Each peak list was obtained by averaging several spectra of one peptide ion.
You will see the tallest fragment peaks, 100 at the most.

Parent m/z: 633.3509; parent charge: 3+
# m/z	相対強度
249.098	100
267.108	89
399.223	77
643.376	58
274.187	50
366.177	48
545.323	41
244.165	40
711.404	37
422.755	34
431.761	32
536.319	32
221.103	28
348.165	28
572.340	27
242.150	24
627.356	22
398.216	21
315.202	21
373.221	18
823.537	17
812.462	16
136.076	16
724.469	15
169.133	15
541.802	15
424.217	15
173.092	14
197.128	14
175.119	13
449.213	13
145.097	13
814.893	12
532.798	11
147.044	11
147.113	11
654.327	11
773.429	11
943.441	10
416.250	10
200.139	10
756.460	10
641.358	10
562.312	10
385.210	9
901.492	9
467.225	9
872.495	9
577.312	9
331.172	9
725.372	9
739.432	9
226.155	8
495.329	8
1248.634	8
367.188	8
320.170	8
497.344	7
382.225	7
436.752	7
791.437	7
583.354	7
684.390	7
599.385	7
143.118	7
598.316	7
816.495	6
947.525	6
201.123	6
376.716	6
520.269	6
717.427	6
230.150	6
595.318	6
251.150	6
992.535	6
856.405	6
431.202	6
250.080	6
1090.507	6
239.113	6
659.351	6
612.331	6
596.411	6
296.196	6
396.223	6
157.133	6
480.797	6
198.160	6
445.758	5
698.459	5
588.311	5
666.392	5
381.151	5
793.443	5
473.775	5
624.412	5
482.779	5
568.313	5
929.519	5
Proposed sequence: EHVTKPVVGY(diox)IAGVTAPK 99%
Formula: C86H140N22O26
Monoisotopic mass: 1897.0309 Da
Bonds covered: 14 of 17
Protein match: Succinate--CoA ligase [ADP-forming] subunit alpha (sucD, P0AGE9)
Taxon: Escherichia coli
Residues whose order the peaks leave open: E1-H2, P6-V7, G13-V14
Fragment assignments: 249.098 -> b2-H2O, 267.108 -> b2, 399.223 -> y4-NH3, 643.376 -> y7, 366.177 -> b3, 244.165 -> y2, 348.165 -> b3-H2O, 572.340 -> y6, 242.150 -> int IAG, 315.202 -> y3, 136.076 -> imm Y, 169.133 -> int PV-CO, 173.092 -> int TA, 197.128 -> int PV, 449.213 -> b4-H2O, 145.097 -> int TA-CO, 147.113 -> y1, 773.429 -> b7-H2O, 416.250 -> y4, 756.460 -> y8, 467.225 -> b4, 872.495 -> b8-H2O, 577.312 -> b5-H2O, 739.432 -> y8-NH3, 226.155 -> y2-H2O, 436.752 -> b8-H2O^2, 791.437 -> b7, 947.525 -> b9, 201.123 -> int VT, 230.150 -> int TK, 595.318 -> b5, 239.113 -> a2, 296.196 -> int PVV, 396.223 -> b7^2, 445.758 -> b8^2, 929.519 -> b9-H2O

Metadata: The biological material was derived from Escherichia coli. Dissociation method: HCD.